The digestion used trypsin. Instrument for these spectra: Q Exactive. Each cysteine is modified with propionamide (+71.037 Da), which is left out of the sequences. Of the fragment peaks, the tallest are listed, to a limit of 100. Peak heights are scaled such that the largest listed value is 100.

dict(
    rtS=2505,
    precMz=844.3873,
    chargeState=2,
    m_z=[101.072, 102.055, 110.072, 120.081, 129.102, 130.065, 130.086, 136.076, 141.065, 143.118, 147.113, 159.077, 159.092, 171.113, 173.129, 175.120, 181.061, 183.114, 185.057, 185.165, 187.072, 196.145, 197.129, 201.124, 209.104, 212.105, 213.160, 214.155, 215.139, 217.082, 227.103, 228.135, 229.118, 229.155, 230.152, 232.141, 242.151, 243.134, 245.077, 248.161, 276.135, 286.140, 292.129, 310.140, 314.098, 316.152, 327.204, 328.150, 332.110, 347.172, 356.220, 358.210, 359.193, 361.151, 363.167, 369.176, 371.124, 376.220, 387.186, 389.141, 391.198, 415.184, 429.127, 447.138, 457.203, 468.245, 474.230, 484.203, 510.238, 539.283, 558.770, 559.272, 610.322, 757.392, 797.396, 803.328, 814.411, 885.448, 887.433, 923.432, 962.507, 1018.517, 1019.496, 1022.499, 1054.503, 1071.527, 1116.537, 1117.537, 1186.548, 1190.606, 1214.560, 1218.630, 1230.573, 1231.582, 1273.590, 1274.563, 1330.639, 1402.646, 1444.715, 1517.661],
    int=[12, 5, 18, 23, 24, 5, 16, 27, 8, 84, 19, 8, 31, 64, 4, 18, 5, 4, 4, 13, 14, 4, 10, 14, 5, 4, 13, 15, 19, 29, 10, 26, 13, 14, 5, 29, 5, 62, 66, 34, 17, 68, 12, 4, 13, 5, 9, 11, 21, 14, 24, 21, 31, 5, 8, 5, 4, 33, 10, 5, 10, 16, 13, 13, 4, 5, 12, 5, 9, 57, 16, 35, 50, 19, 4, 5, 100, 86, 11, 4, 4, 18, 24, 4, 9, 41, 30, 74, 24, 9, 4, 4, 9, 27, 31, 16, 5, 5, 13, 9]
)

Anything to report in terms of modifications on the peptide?
No.

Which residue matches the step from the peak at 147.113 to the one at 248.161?
The match is threonine (T): gap 101.048, residue mass 101.048.

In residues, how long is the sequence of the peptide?
Length: 15 residues.

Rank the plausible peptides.
1) GLDESDWAGFAYQTK [secure, 99%]

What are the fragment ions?
  101.072 immonium Q
  102.055 immonium E
  120.081 immonium F
  129.102 y1-H2O
  130.086 y1-NH3
  136.076 immonium Y
  143.118 a2
  147.113 y1
  159.092 immonium W
  171.113 b2
  201.124 int LD-CO
  217.082 int ES
  229.118 int LD
  230.152 y2-H2O
  245.077 int DE
  248.161 y2
  276.135 int AGF
  286.140 b3
  292.129 int YQ
  314.098 int DES-H2O
  332.110 int DES
  347.172 int AGFA
  358.210 y3-H2O
  359.193 y3-NH3
  363.167 int AYQ
  376.220 y3
  387.186 a4
  415.184 b4
  447.138 int DESD
  484.203 b5-H2O
  510.238 int FAYQ
  539.283 y4
  610.322 y5
  757.392 y6
  803.328 b7
  814.411 y7
  885.448 y8
  1054.503 y9-NH3
  1071.527 y9
  1186.548 y10
  1273.590 y11
  1517.661 y13